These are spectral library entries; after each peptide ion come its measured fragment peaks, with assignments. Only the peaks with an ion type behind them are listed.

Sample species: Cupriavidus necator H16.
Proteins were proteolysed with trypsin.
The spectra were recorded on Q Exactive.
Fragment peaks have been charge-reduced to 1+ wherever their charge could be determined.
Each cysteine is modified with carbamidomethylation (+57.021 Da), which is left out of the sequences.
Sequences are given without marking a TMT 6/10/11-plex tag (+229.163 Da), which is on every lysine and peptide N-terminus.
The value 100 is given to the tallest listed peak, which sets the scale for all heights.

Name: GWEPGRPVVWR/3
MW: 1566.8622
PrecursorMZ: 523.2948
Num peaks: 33
102.056 8 immonium E
112.088 18 immonium R-NH3
155.083 5 int. PG
158.093 15 y1-NH3
159.093 48 immonium W
169.135 11 int. PV-CO
175.120 62 y1
197.130 12 int. PV
230.172 41 tag ion
287.196 17 b1
296.198 7 int. PVV
311.185 7 int. PGR
344.174 9 y2-NH3
361.200 5 y2
445.278 10 a2
460.269 10 y3
473.274 16 b2
559.336 6 y4
574.321 20 a3
602.316 47 b3
656.390 58 y5
756.387 4 b5
795.467 5 y6-NH3
852.488 9 y7-NH3
895.465 4 b6-NH3
912.495 17 b6
949.541 26 y8-NH3
966.568 64 y8
1080.621 13 a8
1108.615 14 b8
1179.688 26 a9
1207.685 14 b9
1567.873 100 parent
Probability: 0.99

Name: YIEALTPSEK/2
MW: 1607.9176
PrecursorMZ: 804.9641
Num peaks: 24
102.056 2 immonium E
136.077 7 immonium Y
230.171 82 tag ion
365.240 11 a1
376.277 29 y1
393.235 30 b1
478.325 5 a2
505.319 5 y2
506.320 13 b2
592.351 3 y3
607.367 4 a3
635.363 23 b3
689.404 48 y4
706.399 22 b4
790.451 12 y5
791.483 3 a5
819.484 19 b5
902.519 3 b6-H2O
903.536 9 y6
920.530 13 b6
974.573 9 y7
1103.614 10 y8
1216.701 6 y9
1608.936 100 parent
Probability: 0.99

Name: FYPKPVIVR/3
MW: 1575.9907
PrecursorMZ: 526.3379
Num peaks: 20
112.088 5 immonium R-NH3
120.082 26 immonium F
136.077 24 immonium Y
158.094 11 y1-NH3
175.120 56 y1
230.172 100 tag ion
257.162 5 y2-NH3
349.246 10 a1
377.241 18 b1
540.304 15 b2
583.395 11 y5
966.624 8 a4
994.618 41 b4
1037.709 37 y7
1162.744 21 a6
1190.740 41 b6
1200.771 24 y8
1275.830 7 a7
1303.825 22 b7
1402.895 6 b8
Probability: 0.99